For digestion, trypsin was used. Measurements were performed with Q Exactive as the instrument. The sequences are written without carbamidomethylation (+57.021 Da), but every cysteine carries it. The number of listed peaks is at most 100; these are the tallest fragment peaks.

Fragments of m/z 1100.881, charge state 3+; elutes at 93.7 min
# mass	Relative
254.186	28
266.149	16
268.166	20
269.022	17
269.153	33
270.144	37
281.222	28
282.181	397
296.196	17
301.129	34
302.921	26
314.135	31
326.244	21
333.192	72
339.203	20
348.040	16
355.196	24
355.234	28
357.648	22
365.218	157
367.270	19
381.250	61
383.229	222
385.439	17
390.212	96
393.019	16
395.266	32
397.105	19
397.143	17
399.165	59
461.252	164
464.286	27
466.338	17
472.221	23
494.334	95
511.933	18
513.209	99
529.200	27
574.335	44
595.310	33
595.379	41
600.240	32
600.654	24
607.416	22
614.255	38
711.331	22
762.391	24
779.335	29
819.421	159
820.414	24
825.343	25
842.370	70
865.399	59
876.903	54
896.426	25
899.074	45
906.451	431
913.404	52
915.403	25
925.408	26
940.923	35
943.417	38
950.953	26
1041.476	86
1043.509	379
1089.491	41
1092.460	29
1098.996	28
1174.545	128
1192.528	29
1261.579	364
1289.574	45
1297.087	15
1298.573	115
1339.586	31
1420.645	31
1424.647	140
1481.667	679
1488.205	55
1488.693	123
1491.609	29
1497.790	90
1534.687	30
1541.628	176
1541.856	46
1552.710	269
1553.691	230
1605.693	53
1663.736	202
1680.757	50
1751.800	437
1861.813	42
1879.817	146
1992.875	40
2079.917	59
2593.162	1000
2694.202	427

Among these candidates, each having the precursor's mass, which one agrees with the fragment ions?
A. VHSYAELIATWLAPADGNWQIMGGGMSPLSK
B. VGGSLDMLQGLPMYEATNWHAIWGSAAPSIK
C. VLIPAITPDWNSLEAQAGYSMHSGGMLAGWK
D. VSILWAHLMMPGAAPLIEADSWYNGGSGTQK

Option C. How many b and y ions match? 0 for A, 0 for B, 23 for C and 0 for D.

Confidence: high
Fragment assignments: 2593.162: y24, 1481.667: y14, 1751.800: y17, 906.451: y9, 2694.202: y25, 282.181: int(IPA), 1043.509: y10, 1261.579: y12, 1552.710: y15, 383.229: int(PAIT), 1663.736: y16-NH3, 461.252: y4, 819.421: y8, 1424.647: y13, 1174.545: y11, 513.209: int(PDWN), 390.212: y3, 494.334: b5, 333.192: y2, 399.165: int(PDW), 1488.205: y28 2+, 1680.757: y16, 574.335: y5, 1089.491: y21-NH3 2+, 940.923: y18 2+, 301.129: int(WN), 595.310: int(PAITPD), 600.240: int(PDWNS), 395.266: int(LIPA), 314.135: int(TPD), 1534.687: y15-H2O, 762.391: y7, 607.416: b6, 326.244: b3, 466.338: a5, 1297.087: y24 2+